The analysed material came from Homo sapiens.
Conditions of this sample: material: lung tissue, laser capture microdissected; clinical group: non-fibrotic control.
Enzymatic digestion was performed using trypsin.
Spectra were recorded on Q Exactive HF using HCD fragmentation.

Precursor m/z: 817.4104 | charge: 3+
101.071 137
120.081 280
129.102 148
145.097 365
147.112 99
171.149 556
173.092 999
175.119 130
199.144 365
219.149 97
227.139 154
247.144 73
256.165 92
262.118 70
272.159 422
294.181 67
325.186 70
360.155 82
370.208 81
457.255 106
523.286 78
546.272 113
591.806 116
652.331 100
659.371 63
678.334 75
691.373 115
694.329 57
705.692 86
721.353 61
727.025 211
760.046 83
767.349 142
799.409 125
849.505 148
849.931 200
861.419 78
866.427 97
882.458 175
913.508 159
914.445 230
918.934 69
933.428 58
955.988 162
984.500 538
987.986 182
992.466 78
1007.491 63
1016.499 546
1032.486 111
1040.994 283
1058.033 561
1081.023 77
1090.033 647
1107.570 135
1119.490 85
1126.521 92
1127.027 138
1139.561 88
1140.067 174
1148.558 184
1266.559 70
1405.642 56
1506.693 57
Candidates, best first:
1. TAVFGFETSEAKGPDGM(+15.99)ALPRPR (prob. 99%)
Modified residues: oxidation on M17 | Theoretical neutral mass: 2449.2060 Da | Bond coverage: 12 of 22 | Stretches of unproven order: T1-A2, S9-E10, A11-K12, G13-D15, G16-R21
Peak assignments: 120.08 is imm F, 145.10 is a2, 173.09 is b2, 175.12 is y1, 219.15 is internal-VF-CO, 247.14 is internal-VF, 272.16 is b3, 457.26 is y8 2+, 591.81 is y11 2+, 659.37 is y13-CH4SO 2+, 691.37 is y13 2+, 727.03 is y20 3+, 760.05 is y21 3+, 799.41 is y15 2+, 849.51 is y8-CH4SO, 849.93 is y16 2+, 882.46 is y17-CH4SO 2+, 913.51 is y8, 914.45 is y17 2+, 955.99 is y18-CH4SO 2+, 984.50 is y19-CH4SO 2+, 987.99 is y18 2+, 1007.49 is y19-H2O 2+, 1016.50 is y19 2+, 1081.02 is b21-H2O 2+, 1090.03 is b21 2+, 1107.57 is y10-H2O, 1139.56 is y21 2+, 1140.07 is y21 2+ 13C